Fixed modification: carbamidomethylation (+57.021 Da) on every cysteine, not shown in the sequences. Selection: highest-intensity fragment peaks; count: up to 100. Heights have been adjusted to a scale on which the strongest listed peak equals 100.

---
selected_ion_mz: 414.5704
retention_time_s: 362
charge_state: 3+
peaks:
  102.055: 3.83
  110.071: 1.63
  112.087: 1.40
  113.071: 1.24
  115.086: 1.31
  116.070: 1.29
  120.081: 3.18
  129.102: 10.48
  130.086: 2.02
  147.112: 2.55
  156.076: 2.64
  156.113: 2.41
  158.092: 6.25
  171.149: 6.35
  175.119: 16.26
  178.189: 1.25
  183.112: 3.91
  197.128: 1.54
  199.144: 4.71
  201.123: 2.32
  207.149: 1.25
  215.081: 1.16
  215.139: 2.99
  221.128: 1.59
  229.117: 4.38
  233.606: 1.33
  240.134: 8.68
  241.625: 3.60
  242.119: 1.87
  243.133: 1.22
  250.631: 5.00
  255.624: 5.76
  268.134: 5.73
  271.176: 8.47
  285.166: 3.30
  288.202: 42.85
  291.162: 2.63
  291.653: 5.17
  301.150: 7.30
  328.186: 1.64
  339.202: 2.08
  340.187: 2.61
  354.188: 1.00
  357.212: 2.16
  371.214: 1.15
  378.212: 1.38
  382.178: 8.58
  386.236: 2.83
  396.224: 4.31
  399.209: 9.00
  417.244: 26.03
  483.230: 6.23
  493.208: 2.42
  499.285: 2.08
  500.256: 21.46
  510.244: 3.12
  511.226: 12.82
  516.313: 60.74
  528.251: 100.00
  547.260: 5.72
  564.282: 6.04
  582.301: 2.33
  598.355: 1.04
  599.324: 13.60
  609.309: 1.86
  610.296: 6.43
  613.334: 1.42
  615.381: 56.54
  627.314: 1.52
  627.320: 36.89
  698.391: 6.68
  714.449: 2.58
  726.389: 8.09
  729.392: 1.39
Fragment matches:
102.055 → immonium E
112.087 → immonium R-NH3
158.092 → y1-NH3
171.149 → VV-CO internal
175.119 → y1
199.144 → VV internal
201.123 → EV-CO internal
215.139 → EL-CO internal
229.117 → EV internal
243.133 → EL internal
255.624 → b4-H2O++
271.176 → y2-NH3
285.166 → b2
288.202 → y2
328.186 → EVV internal
371.214 → a3
399.209 → b3
417.244 → y3
499.285 → y4-NH3
500.256 → a4
510.244 → b4-H2O
511.226 → b4-NH3
516.313 → y4
528.251 → b4
598.355 → y5-NH3
599.324 → a5
609.309 → b5-H2O
610.296 → b5-NH3
615.381 → y5
627.320 → b5
698.391 → a6
714.449 → y6
726.389 → b6
Interpretation: QRNEVVVELR - confident, 99%
Modified residues: none | Chemical formula: C52H92N18O17 | Calculated monoisotopic mass: 1240.6888 Da | Intensity explained: 78% | Cleavages seen: 8 of 9 | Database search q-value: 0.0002 | Neutral mass: 1240.689 Da

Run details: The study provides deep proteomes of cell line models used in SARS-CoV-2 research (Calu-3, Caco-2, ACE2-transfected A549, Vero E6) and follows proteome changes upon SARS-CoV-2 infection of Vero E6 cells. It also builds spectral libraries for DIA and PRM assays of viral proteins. Sample conditions: material: cells. The sample was digested using trypsin. Measurements were performed with Orbitrap Fusion Lumos as the instrument.